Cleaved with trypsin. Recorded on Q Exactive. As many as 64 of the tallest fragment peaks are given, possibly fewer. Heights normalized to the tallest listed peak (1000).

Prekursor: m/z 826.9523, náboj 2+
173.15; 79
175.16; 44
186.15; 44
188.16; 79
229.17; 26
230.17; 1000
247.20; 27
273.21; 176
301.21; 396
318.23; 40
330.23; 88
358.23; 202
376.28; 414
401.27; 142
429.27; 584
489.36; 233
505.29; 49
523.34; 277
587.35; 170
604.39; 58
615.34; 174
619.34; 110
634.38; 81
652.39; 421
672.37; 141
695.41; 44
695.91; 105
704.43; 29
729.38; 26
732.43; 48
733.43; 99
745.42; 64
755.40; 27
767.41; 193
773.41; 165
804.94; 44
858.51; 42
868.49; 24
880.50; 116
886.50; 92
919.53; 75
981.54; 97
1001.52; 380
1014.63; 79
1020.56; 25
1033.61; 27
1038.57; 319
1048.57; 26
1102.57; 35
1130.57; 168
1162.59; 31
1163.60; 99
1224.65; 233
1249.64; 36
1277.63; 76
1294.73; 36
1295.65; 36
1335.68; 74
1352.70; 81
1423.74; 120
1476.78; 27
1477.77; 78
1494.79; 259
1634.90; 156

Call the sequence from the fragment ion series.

The precursor's neutral mass is 1651.890 Da, given m/z 826.9523 and charge 2+.

y series read C-terminus first; origin at water plus a proton (19.018):
y1 376.28: +357.26 = K(+229.16)
y2 523.34: +147.06 = F
y3 652.39: +129.05 = E
y4 767.41: +115.02 = D
y5 880.50: +113.09 = L/I
y6 981.54: +101.04 = T
y7 1038.57: +57.03 = G
y8 1224.65: +186.08 = W
y9 1352.70: +128.05 = Q
Remainder from the last y ion to MH+: 300.20 = A with the terminal +229.16

The b series goes from the N-terminus, and its starting value is a proton (1.007):
b1 301.21: +300.20 = A with the terminal +229.16
b2 429.27: +128.06 = Q
b3 615.34: +186.07 = W
b4 672.37: +57.03 = G
b5 773.41: +101.04 = T
b6 886.50: +113.09 = L/I
b7 1001.52: +115.02 = D
b8 1130.57: +129.05 = E
b9 1277.63: +147.06 = F
Between the last b ion and the whole peptide (MH+ - H2O): 357.26 = K(+229.16)

The matched sequence, (tmt)-AQWGTLDEFK(tmt), has a theoretical mass of 1651.898 Da. These steps cannot tell L from I.

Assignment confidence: very high
Marked peaks: 376.28 (y(1)), 523.34 (y(2)), 652.39 (y(3)), 767.41 (y(4)), 880.50 (y(5)), 981.54 (y(6)), 1038.57 (y(7)), 1224.65 (y(8)), 1352.70 (y(9)), 301.21 (b(1)), 429.27 (b(2)), 615.34 (b(3)), 672.37 (b(4)), 773.41 (b(5)), 886.50 (b(6)), 1001.52 (b(7)), 1130.57 (b(8)), 1277.63 (b(9)), 634.38 (y(3)-18), 1020.56 (y(7)-18), 1335.68 (y(9)-17), 755.40 (b(5)-18), 868.49 (b(6)-18), 273.21 (a(1)), 401.27 (a(2)), 587.35 (a(3)), 745.42 (a(5)), 858.51 (a(6)), 1102.57 (a(8)), 1249.64 (a(9)), 230.17 (cleaved tag)